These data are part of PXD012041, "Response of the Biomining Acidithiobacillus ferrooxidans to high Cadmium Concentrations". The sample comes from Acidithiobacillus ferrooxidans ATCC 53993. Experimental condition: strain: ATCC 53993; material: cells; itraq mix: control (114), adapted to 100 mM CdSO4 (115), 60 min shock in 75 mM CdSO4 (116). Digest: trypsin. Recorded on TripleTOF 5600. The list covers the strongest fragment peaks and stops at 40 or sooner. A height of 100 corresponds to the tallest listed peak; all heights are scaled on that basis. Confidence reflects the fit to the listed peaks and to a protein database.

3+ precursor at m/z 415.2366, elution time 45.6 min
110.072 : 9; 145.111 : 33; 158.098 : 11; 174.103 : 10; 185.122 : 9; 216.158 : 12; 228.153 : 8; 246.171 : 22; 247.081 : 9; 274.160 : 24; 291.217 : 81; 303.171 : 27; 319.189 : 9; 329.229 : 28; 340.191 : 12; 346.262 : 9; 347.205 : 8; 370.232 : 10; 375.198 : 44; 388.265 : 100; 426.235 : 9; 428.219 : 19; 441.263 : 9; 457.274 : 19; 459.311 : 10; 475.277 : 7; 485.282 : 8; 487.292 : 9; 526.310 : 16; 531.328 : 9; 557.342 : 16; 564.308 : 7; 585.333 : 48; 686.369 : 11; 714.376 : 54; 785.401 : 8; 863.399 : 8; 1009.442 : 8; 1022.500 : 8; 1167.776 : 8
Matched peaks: 291.217: y1 +K[+144.1021] | 388.265: y2 +P | 375.198: b2 +[+144.1021]-ET | 585.333: b4 +PL | 714.376: b5 +E | 347.205: a2 | 557.342: a4
Call: [+144.1021]-ETPLEAAPK[+144.1021] - 0.99
Modifications: an iTRAQ 4-plex tag on the N-terminus and an iTRAQ 4-plex tag on K9
Calculated mass: 1242.7063 Da
Explained intensity: 46%
Bonds covered: 5 of 8
Source protein: L-threonine dehydratase (ilvA, A0A2W1K604)
Protein positions: 34-42
Order taken from the database: E1-T2, P3-L4